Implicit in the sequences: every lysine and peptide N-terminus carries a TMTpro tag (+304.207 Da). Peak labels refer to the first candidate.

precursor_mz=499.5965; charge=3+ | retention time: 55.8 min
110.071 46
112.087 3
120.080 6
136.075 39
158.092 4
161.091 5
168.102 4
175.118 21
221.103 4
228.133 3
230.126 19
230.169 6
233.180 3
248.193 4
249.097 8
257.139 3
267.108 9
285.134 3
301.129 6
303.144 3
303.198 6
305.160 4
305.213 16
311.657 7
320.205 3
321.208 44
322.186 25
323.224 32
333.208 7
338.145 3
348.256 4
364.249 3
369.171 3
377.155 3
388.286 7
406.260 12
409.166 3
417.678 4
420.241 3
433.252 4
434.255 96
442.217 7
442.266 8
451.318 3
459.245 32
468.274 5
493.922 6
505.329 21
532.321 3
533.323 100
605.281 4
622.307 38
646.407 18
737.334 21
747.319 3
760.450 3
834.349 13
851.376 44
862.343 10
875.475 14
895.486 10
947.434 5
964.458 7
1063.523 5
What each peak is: b2 533.323, b1 434.255, imm H 110.071, y6 851.376, imm Y 136.075, y4 622.307, y3 459.245, y2 322.186, y5 737.334, a2 505.329, y1 175.118, y3 2+ 230.126, b3 646.407, whole tag 305.213, b5 875.475, y6-NH3 834.349, a1 406.260, y4 2+ 311.657, y7 964.458, y3-NH3 442.217, imm F 120.080, prec-NH3 3+ 493.922, internal YH 301.129, y8 1063.523, y7-NH3 947.434, y2-NH3 305.160, y6-NH3 2+ 417.678, y4-NH3 605.281, y1-NH3 158.092, imm R-NH3 112.087, internal HF-CO 257.139, y4-NH3 2+ 303.144, b4 760.450, internal IN 228.133, internal HF 285.134, y5 2+ 369.171
Top hit: EVINDYHFR (0.99)
Modified residues: only the fixed ones | Theoretical neutral mass: 1495.7744 Da | Precursor error: -4.5 ppm | Intensity explained: 76% | Cleavages seen: 8 of 8 | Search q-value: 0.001 | Neutral mass: 1495.768 Da | Specificity: one end was not made by the enzyme

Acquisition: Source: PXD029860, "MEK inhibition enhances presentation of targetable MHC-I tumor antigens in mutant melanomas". Origin (species): Homo sapiens. Recorded for this sample: strain: SK-MEL-2; material: melanoma cells. Digestion: trypsin. These are HCD spectra acquired on Orbitrap Exploris 480.